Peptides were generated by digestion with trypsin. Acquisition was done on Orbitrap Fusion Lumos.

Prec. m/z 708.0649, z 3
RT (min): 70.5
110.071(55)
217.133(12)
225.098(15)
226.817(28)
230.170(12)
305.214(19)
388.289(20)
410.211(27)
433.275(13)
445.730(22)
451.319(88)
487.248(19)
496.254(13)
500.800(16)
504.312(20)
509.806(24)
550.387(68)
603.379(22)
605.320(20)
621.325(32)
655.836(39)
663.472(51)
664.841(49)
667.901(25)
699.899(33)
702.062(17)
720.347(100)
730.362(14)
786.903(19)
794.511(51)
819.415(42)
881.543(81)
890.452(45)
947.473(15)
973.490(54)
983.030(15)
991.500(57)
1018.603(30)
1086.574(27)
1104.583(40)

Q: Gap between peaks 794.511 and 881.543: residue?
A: A residue mass of 87.032, that of serine (S), matches the observed gap of 87.032.

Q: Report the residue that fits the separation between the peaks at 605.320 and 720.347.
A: The peaks are 115.027 apart, matching aspartate (D) with residue mass 115.027.

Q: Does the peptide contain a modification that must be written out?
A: Yes, the peptide has a TMTpro tag on the N-terminus and a TMTpro tag on K14.

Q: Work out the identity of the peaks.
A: 720.347 is b4; 451.319 is y1; 881.543 is y5; 550.387 is y2; 991.500 is b7; 110.071 is Imm-H; 973.490 is b7-H2O; 663.472 is y3; 794.511 is y4; 664.841 is b10²⁺; 890.452 is b6; 819.415 is b5; 1104.583 is b8; 655.836 is b10-H2O²⁺; 621.325 is b9²⁺; 1018.603 is y6; 1086.574 is b8-H2O; 509.806 is y6²⁺; 605.320 is b3; 305.214 is tag ion; 786.903 is b12²⁺; 702.062 is prec-H2O³⁺; 500.800 is y6-H2O²⁺; 225.098 is int HS; 730.362 is b11²⁺

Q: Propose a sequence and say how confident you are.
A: [+304.2071]-NADDVATLHSMLVK[+304.2071]
Reliability: near certain, 99%

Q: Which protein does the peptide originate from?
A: GTPase HflX (hflX, Q6MIB6), residues 396 to 409.

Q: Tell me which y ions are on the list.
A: y1, y2, y3, y4, y5 and y6.

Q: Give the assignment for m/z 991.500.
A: Ion b7 is the peak at m/z 991.500: the first 7 residues (NADDVAT), charge 1+.

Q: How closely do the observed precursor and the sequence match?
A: Referenced to the computed m/z of 708.0656, the error is -1.0 ppm.